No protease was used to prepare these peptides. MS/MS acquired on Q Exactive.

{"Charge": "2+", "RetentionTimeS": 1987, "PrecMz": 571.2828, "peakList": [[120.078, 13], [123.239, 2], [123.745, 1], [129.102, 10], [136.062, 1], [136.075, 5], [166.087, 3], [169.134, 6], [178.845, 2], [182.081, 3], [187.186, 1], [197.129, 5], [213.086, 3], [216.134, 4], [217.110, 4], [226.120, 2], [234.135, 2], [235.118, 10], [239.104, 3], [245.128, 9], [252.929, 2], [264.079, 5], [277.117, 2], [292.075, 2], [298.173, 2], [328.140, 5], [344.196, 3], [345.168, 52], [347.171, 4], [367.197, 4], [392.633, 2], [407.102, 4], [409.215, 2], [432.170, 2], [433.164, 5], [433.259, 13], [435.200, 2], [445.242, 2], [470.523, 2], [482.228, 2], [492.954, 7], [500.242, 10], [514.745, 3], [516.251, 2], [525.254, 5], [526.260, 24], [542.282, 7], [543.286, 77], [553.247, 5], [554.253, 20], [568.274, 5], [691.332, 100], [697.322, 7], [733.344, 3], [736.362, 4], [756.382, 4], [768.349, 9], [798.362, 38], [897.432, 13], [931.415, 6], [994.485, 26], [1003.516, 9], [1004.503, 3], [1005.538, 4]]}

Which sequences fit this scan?
FPVTENSKGY (99%)

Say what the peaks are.
182.081: y(1), 239.104: y(2), 367.197: y(3), 568.274: y(5), 697.322: y(6), 798.362: y(7), 897.432: y(8), 994.485: y(9), 245.128: b(2), 344.196: b(3), 445.242: b(4), 432.170: int TENS, 120.078: Imm-F, 136.075: Imm-Y

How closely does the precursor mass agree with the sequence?
Theoretical m/z = 571.2798, thus error = +5.2 ppm.

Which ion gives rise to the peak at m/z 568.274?
Peak at m/z 568.274, assigned y(5): the last 5 residues (NSKGY), charge 1+.

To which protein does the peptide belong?
Nicotinamide phosphoribosyltransferase (NAMPT, P43490), residues 332 to 341.

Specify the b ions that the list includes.
b2, b3 and b4.